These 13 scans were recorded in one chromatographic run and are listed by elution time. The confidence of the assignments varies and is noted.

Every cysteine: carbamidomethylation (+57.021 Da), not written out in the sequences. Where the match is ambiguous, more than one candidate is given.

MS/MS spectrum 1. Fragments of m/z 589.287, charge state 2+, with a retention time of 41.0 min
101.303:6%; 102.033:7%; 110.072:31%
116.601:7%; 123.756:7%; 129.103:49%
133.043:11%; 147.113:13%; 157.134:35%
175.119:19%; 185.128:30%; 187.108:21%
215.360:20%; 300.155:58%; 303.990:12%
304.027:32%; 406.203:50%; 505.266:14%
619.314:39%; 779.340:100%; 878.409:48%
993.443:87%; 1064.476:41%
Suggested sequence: IADVCNVGSSR
P(correct): 99%
Close rivals: nothing close
Fragment matches: {"133.04": "imm(C(cam))", "157.13": "a2", "175.12": "y1", "185.13": "b2", "300.16": "b3", "406.20": "y4", "505.27": "y5", "619.31": "y6", "779.34": "y7", "878.41": "y8", "993.44": "y9", "1064.48": "y10"}

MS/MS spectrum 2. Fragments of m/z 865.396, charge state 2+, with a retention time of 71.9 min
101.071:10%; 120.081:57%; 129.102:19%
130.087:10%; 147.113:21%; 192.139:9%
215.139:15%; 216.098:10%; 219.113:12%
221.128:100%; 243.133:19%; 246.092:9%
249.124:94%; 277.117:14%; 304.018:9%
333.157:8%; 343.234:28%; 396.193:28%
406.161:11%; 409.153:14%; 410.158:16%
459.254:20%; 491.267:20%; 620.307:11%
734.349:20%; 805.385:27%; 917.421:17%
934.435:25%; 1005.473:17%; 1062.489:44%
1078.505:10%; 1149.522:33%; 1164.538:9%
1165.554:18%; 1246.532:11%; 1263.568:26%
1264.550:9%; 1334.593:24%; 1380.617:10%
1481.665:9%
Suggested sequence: TFFANSGAEANECAIK
P(correct): 99%
Close rivals: nothing close
Species: Helicobacter cinaedi
Fragment matches: {"120.08": "imm(F)", "129.10": "y1-H2O", "130.09": "y1-NH3", "147.11": "y1", "216.10": "internal SGA", "219.11": "internal FA", "221.13": "a2", "249.12": "b2", "333.16": "internal FAN", "396.19": "b3", "491.27": "y4", "620.31": "y5", "734.35": "y6", "805.39": "y7", "934.44": "y8", "1005.47": "y9", "1062.49": "y10", "1149.52": "y11", "1246.53": "y12-NH3", "1263.57": "y12", "1334.59": "y13", "1481.67": "y14"}

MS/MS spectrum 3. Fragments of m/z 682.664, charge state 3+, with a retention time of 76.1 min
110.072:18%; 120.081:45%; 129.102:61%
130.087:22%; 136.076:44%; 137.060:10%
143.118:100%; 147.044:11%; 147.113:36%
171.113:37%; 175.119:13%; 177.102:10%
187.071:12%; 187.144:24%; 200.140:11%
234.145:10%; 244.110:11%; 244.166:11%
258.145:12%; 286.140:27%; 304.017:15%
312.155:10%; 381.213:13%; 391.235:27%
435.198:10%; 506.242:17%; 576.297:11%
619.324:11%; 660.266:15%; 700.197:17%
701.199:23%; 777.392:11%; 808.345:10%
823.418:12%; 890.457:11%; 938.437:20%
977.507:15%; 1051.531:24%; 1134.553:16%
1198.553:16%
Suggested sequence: AVDAGFTSVM(ox)IDASHHPFK
P(correct): 90%
Close rivals: nothing close
Species: Helicobacter cinaedi
Fragment matches: {"110.07": "imm(H)", "120.08": "imm(F)", "129.10": "y1-H2O", "130.09": "y1-NH3", "143.12": "a2", "147.11": "y1", "171.11": "b2", "187.07": "internal DA", "258.15": "a3", "286.14": "b3", "391.24": "y3", "823.42": "y7", "938.44": "y8", "1051.53": "y9", "1198.55": "y10"}

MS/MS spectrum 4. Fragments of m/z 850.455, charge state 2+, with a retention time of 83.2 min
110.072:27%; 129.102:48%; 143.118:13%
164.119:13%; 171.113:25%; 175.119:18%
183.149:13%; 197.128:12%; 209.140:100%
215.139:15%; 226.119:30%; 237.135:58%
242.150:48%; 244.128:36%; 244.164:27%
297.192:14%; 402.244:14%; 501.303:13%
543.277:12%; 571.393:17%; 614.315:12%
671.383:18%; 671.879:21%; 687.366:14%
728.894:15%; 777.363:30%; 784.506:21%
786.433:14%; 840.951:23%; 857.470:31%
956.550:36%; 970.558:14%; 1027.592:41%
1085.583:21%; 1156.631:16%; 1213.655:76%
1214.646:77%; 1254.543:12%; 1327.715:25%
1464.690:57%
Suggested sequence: VAAMLEDIAVADKEPK
P(correct): 99%
Close rivals: nothing close
Species: Helicobacter cinaedi
Fragment matches: {"129.10": "y1-H2O", "143.12": "a2", "171.11": "b2", "242.15": "b3", "244.16": "y2", "501.30": "y4", "687.37": "y6", "786.43": "y7", "857.47": "y8", "970.56": "y9", "1085.58": "y10"}

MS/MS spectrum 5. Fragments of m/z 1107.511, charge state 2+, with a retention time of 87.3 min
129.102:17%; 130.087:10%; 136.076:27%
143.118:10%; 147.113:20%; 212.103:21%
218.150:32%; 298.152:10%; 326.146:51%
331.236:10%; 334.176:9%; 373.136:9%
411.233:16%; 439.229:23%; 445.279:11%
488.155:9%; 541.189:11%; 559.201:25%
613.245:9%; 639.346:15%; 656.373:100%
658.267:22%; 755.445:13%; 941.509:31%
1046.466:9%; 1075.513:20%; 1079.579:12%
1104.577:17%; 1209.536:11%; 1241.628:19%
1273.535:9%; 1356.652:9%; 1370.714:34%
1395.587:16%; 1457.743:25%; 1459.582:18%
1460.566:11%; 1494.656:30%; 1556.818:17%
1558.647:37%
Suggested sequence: GIYTM(ox)EFDHYGEVPNNIAK
P(correct): 99%
Close rivals: nothing close
Species: Helicobacter cinaedi
Fragment matches: {"129.10": "y1-H2O", "130.09": "y1-NH3", "136.08": "imm(Y)", "143.12": "a2", "147.11": "y1", "212.10": "internal PN", "218.15": "y2", "326.15": "internal PNN", "331.24": "y3", "334.18": "b3", "439.23": "internal PNNI", "445.28": "y4", "639.35": "y6-NH3", "656.37": "y6", "755.45": "y7", "941.51": "y9", "1075.51": "parent-CH4SO^2", "1104.58": "y10", "1241.63": "y11", "1273.54": "b10", "1356.65": "y12", "1395.59": "b12-CH4SO", "1459.58": "b12", "1494.66": "b13-CH4SO", "1558.65": "b13"}

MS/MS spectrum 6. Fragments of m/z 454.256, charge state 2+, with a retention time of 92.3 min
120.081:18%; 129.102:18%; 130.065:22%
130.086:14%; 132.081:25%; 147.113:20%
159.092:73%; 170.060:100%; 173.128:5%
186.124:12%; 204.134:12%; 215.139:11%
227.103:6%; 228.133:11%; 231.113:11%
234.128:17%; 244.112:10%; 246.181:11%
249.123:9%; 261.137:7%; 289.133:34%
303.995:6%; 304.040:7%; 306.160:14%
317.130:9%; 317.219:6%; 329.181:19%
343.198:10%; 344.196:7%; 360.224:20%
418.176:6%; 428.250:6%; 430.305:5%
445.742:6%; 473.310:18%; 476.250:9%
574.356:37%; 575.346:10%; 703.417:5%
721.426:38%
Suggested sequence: WFTLNVK
P(correct): 99%
Close rivals: nothing close
Species: Helicobacter cinaedi
Fragment matches: {"120.08": "imm(F)", "129.10": "y1-H2O", "130.09": "y1-NH3", "147.11": "y1", "159.09": "imm(W)", "215.14": "internal TL", "228.13": "internal LN", "231.11": "internal FT-H2O", "246.18": "y2", "249.12": "internal FT", "306.16": "a2", "329.18": "internal TLN", "343.20": "y3-NH3", "360.22": "y3", "428.25": "internal TLNV", "445.74": "parent-NH3^2", "473.31": "y4", "476.25": "internal FTLN", "574.36": "y5", "703.42": "y6-H2O", "721.43": "y6"}

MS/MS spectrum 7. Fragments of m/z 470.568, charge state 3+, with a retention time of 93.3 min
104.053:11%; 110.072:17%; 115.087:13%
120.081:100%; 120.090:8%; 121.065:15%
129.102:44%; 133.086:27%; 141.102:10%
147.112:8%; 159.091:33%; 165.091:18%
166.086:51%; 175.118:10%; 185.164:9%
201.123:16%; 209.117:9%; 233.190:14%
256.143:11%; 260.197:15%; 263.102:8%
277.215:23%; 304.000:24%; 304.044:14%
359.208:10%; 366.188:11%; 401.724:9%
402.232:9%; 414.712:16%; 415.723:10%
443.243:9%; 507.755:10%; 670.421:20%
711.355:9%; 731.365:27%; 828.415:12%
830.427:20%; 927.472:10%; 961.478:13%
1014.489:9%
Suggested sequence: KRTETDVMPWF
P(correct): 90%
Close rivals: nothing close
Fragment matches: {"104.05": "imm(M)", "120.08": "imm(F)", "159.09": "imm(W)", "166.09": "y1", "366.19": "b6^2", "415.72": "b7^2", "731.37": "b6", "830.43": "b7", "961.48": "b8"}

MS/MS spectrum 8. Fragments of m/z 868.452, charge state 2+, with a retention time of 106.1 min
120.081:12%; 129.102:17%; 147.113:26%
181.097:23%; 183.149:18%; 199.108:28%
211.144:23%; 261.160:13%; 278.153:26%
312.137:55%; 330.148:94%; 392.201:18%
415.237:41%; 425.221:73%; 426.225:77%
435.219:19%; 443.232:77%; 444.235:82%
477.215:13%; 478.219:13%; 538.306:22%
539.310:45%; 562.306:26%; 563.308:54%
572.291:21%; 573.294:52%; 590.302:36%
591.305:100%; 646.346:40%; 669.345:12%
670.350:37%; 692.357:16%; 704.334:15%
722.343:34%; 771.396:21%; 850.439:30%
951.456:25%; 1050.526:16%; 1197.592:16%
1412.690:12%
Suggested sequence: IPLSQFVCVTGVSGSGK
P(correct): 90%
Close rivals: nothing close
Species: Helicobacter cinaedi
Fragment matches: {"120.08": "imm(F)", "129.10": "y1-H2O", "147.11": "y1", "183.15": "a2", "211.14": "b2", "435.22": "y5", "573.29": "y7-H2O", "591.31": "y7", "692.36": "y8", "951.46": "y10", "1050.53": "y11", "1197.59": "y12", "1412.69": "y14"}

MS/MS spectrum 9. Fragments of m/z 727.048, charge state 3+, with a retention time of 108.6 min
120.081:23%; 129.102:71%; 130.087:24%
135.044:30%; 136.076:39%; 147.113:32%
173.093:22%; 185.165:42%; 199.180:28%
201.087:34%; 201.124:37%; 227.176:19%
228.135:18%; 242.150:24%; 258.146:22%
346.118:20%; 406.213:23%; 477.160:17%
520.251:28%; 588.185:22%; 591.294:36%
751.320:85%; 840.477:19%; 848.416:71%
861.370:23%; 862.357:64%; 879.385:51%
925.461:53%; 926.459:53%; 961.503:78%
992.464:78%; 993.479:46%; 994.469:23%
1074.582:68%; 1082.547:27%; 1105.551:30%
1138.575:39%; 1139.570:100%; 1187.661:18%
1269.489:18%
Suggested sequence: AYKEAGLDLLIIQCANMQK
P(correct): 99%
Close rivals: nothing close
Species: Helicobacter cinaedi
Fragment matches: {"129.10": "y1-H2O", "130.09": "y1-NH3", "136.08": "imm(Y)", "147.11": "y1", "173.09": "internal EA-CO", "199.18": "internal LL-CO", "201.09": "internal EA", "227.18": "internal LL", "242.15": "internal IQ", "258.15": "y2-NH3", "346.12": "internal CAN", "406.21": "y3", "477.16": "internal CANM", "520.25": "y4", "591.29": "y5", "751.32": "y6", "848.42": "b8", "862.36": "y7-NH3", "879.39": "y7", "961.50": "b9", "992.46": "y8", "1074.58": "b10", "1105.55": "y9", "1187.66": "b11"}

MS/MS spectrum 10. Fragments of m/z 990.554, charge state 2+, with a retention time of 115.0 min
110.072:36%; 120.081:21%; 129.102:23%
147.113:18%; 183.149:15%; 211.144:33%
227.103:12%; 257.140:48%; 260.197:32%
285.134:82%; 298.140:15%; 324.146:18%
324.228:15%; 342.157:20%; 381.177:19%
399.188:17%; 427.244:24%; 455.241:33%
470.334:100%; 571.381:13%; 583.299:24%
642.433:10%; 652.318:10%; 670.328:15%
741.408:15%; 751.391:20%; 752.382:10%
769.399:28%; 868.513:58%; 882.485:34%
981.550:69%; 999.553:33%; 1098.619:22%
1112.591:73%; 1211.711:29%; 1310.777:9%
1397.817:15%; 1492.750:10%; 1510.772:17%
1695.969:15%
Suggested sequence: HFGIQSVIVMPEATPLLK
P(correct): 99%
Close rivals: nothing close
Species: Helicobacter cinaedi
Fragment matches: {"110.07": "imm(H)", "120.08": "imm(F)", "129.10": "y1-H2O", "147.11": "y1", "183.15": "internal PL-CO", "211.14": "internal PL", "227.10": "internal PE", "257.14": "a2", "260.20": "y2", "285.13": "b2", "298.14": "internal PEA", "324.15": "b3-H2O", "324.23": "internal PLL", "342.16": "b3", "399.19": "internal PEAT", "427.24": "a4", "455.24": "b4", "470.33": "y4", "571.38": "y5", "583.30": "b5", "652.32": "b6-H2O", "670.33": "b6", "741.41": "a7", "751.39": "b7-H2O", "769.40": "b7", "868.51": "y8", "882.49": "b8", "981.55": "b9", "999.55": "y9", "1098.62": "y10", "1112.59": "b10", "1211.71": "y11", "1310.78": "y12", "1397.82": "y13", "1492.75": "b14-H2O", "1510.77": "b14", "1695.97": "y16"}

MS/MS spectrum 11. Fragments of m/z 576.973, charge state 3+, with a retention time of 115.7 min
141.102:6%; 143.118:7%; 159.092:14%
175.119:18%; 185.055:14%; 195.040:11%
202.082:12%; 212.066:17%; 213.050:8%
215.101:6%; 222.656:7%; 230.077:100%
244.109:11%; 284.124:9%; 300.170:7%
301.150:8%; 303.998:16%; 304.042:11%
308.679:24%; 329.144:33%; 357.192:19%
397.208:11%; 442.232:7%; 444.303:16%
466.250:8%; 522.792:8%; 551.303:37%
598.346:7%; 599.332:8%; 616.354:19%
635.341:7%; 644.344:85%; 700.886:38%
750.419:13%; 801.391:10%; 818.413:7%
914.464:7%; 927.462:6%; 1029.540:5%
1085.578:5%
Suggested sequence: DNVIWGILSDGDLRR
P(correct): 99%
Close rivals: nothing close
Species: Helicobacter cinaedi
Fragment matches: {"159.09": "imm(W)", "175.12": "y1", "202.08": "a2", "212.07": "b2-H2O", "213.05": "b2-NH3", "222.66": "y3^2", "230.08": "b2", "244.11": "internal WG", "300.17": "y5-NH3^2", "301.15": "a3", "308.68": "y5^2", "329.14": "b3", "357.19": "y6-H2O^2", "442.23": "b4", "444.30": "y3", "466.25": "y8^2", "522.79": "y9^2", "551.30": "y10^2", "598.35": "y5-H2O", "616.35": "y5", "635.34": "y11-H2O^2", "644.34": "y11^2", "700.89": "y12^2", "750.42": "y13^2", "801.39": "y7-NH3", "818.41": "y7", "914.46": "y8-NH3"}

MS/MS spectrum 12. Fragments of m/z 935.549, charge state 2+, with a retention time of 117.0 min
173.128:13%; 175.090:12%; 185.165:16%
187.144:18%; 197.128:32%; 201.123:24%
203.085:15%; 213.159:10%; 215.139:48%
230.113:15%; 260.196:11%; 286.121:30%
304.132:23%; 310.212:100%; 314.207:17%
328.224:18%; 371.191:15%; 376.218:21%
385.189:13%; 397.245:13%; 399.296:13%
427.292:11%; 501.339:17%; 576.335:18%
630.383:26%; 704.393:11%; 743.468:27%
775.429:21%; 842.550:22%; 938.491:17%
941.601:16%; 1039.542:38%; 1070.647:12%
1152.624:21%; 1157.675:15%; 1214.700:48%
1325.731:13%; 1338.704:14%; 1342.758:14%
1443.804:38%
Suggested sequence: ITIVTQGSEVVIEQIIK
P(correct): 99%
Close rivals: nothing close
Species: Helicobacter cinaedi
Fragment matches: {"173.13": "internal VT-CO", "185.17": "internal IV-CO", "187.14": "a2", "197.13": "b2-H2O", "201.12": "internal VT", "213.16": "internal IV", "215.14": "b2", "230.11": "internal TQ", "260.20": "y2", "310.21": "b3-H2O", "314.21": "internal TIV", "328.22": "b3", "371.19": "internal IEQ", "399.30": "a4", "427.29": "b4", "501.34": "y4", "630.38": "y5", "743.47": "y6", "941.60": "y8", "1070.65": "y9", "1157.68": "y10", "1214.70": "y11", "1325.73": "y12-NH3", "1342.76": "y12", "1443.80": "y13"}
Another precursor seems to contribute: AMTVEWITYAQSLTQK, charge 2, m/z 935.48; its peaks: b2 203.09, b3 304.13, y3 376.22, y5 576.34, y6 704.39, y7 775.43, y8 938.49, y9 1039.54, y10 1152.62, y11 1338.70

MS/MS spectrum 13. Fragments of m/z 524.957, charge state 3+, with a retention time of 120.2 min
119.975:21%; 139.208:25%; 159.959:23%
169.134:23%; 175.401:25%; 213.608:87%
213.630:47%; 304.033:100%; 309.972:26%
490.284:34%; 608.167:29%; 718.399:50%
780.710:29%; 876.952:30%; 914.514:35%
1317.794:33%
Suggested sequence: VMSDLLPVLDTLEK
P(correct): 60%
Close rivals: other - 40%
Fragment matches: {"490.28": "y4", "718.40": "y6", "914.51": "y8"}

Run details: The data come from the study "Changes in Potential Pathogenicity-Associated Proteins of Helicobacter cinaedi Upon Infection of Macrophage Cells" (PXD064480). Sample source (organism): Helicobacter cinaedi CCUG 18818 = ATCC BAA-847. Proteome of Helicobacter cinaedi strain BAA-847 was profiled under standard culture conditions and after 24 h infection of M1-type macrophages derived from donor blood, to find proteins linked to pathogenicity and foam cell formation. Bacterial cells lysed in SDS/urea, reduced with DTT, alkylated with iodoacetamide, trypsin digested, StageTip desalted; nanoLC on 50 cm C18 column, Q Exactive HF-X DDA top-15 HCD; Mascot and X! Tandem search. Sample conditions: strain: ATCC BAA-847. Protein digestion was performed with trypsin.